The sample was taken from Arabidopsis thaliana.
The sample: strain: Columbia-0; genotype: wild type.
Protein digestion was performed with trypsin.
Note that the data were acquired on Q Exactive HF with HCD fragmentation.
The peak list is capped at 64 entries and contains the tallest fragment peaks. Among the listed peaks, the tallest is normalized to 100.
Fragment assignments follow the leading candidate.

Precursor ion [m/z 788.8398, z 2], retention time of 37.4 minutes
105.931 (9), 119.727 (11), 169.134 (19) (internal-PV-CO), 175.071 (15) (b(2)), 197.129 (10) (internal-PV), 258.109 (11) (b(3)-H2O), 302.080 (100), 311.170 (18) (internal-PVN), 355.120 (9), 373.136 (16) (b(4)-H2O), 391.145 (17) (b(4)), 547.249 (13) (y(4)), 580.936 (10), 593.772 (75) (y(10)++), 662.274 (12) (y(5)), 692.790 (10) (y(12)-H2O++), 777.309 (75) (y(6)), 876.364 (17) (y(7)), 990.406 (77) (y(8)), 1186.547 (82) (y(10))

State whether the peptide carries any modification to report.
No, nothing to report.

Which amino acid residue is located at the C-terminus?
It is arginine (R).

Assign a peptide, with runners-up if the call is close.
#1 SSTDPVNVDDNEER	0.99

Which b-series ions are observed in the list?
b2 and b4.

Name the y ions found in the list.
y4, y5, y6, y7, y8 and y10.

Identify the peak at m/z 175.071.
m/z 175.071: b(2), the first 2 residues (SS), charge 1+.

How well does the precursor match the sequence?
Taking 788.8397 as the calculated m/z, the error equals +0.1 ppm.